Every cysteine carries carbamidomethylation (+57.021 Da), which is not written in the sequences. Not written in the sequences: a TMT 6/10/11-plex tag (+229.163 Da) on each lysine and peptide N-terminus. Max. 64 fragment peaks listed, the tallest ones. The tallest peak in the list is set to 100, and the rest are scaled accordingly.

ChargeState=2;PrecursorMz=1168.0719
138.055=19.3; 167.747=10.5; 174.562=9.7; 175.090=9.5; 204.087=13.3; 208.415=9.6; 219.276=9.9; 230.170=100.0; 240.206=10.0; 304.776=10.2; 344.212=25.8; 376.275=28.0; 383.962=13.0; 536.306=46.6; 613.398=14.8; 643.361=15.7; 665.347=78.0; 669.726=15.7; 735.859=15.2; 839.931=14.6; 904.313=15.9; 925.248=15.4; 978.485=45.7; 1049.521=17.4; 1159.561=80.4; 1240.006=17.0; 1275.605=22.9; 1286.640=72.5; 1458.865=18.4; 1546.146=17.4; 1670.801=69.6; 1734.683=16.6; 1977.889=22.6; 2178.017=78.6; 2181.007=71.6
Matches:
#1 NLREGTCPEAPTDECK, probability 99%
PTMs: only the fixed ones; Calculated mass: 2334.1350 Da; Precursor mass error: -2.5 ppm; Intensity explained: 57%; Bonds covered: 8 of 15; Protein's organism: Homo sapiens
Matched peaks: 230.170 = whole tag | 344.212 = b1 | 376.275 = y1 | 536.306 = y2 | 613.398 = b3 | 665.347 = y3 | 978.485 = y6 | 1049.521 = y7 | 1159.561 = parent-NH3++ | 1275.605 = y9 | 1286.640 = b9 | 1670.801 = b13

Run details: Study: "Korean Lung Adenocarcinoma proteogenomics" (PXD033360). The analysed material came from Homo sapiens. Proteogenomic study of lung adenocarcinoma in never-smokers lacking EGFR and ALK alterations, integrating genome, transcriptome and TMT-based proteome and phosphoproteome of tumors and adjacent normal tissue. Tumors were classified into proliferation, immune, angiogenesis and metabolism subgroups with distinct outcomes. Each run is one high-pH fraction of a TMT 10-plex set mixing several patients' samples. Cleavage enzyme: trypsin. MS instrument: Q Exactive | fragmentation: HCD.